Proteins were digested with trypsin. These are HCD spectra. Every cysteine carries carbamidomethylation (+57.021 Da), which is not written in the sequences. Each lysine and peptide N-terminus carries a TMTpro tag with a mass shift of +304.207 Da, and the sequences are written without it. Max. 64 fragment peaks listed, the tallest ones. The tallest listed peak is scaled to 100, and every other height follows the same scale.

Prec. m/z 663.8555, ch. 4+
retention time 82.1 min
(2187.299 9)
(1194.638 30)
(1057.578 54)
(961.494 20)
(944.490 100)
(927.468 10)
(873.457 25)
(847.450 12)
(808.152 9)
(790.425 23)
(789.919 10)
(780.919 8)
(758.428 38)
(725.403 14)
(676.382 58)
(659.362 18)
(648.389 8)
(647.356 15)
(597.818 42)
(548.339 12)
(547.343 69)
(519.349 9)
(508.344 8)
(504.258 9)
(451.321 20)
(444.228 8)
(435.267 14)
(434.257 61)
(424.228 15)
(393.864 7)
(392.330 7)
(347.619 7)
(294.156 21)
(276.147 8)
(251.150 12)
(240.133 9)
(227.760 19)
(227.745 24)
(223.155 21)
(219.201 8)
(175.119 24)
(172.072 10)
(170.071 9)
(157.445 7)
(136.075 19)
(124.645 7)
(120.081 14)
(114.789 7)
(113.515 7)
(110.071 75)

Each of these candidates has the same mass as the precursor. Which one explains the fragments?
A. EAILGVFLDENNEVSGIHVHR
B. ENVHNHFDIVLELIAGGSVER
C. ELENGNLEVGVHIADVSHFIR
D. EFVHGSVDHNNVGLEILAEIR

C
Matched b and y ion counts: 3 for A, 3 for B, 18 for C and 3 for D.

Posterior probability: 99%
Annotation: 944.49 is y8; 110.07 is immonium H; 547.34 is b2; 434.26 is b1; 676.38 is b3; 1057.58 is y9; 597.82 is y10^2; 758.43 is y6; 1194.64 is y10; 873.46 is y7; 175.12 is y1; 790.43 is b4; 223.16 is int(HI-28); 294.16 is int(GVH); 961.49 is b6; 659.36 is y5; 647.36 is y11^2; 725.40 is y13^2; 435.27 is y3; 120.08 is immonium F; 251.15 is int(HI); 847.45 is b5; 172.07 is int(NG); 927.47 is y8-17; 789.92 is y14^2; 519.35 is a2; 648.39 is a3; 780.92 is y14-18^2